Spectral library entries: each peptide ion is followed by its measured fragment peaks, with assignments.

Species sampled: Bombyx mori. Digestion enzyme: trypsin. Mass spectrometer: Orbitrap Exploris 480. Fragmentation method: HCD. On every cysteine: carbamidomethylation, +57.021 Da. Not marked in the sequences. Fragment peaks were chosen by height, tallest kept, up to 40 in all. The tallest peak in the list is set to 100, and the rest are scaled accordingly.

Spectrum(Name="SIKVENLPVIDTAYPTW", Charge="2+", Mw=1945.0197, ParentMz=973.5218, mz=[159.093,169.134,171.114,173.130,175.120,181.098,188.072,197.130,199.109,201.125,205.098,233.130,261.125,270.109,288.134,306.147,310.214,312.158,316.131,362.173,385.190,403.200,425.242,428.299,456.246,508.282,557.333,566.262,567.307,579.319,584.343,597.330,756.467,760.396,767.440,784.463,980.587,1093.670,1380.783,1543.852], intensity=[11,7,35,6,8,4,11,9,67,4,16,5,5,4,5,45,6,5,10,4,11,100,11,4,4,4,5,16,4,5,13,8,4,8,6,22,12,5,7,10], label=["immonium W","internal PV-CO","internal PT-CO","a2","","internal PT-H2O","","internal PV","internal PT","b2","y1","internal YP-CO","internal YP","","y2-H2O","y2","internal LPV","","","internal YPT","y3-H2O","y3","internal PVID","","internal VENL","","b5","y4","","","","internal PVIDTA","a7","","b7-NH3","b7","b9","b10","b13","b14"])
Assignment confidence: 99%

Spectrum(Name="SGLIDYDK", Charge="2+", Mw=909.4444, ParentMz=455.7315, mz=[102.056,110.072,117.067,120.082,129.103,130.087,132.082,136.077,141.103,143.119,145.062,147.045,147.114,156.078,159.093,175.120,185.166,187.088,199.182,247.146,253.095,254.121,262.142,265.121,272.178,275.141,276.088,293.115,299.141,300.173,327.136,341.159,376.190,425.206,513.208,540.233,612.278,653.319,697.340,796.383], intensity=[5,5,1,3,5,2,1,100,6,1,1,1,3,4,2,2,2,2,1,1,2,1,2,1,3,1,2,6,80,2,8,1,1,2,2,4,3,4,2,2], label=["","","a2","","y1-H2O","y1-NH3","","immonium Y","","","b2","","y1","","","","","","","","","","y2","","","","","","","","","","","y3","","y4","","y5","",""])
Assignment confidence: 99%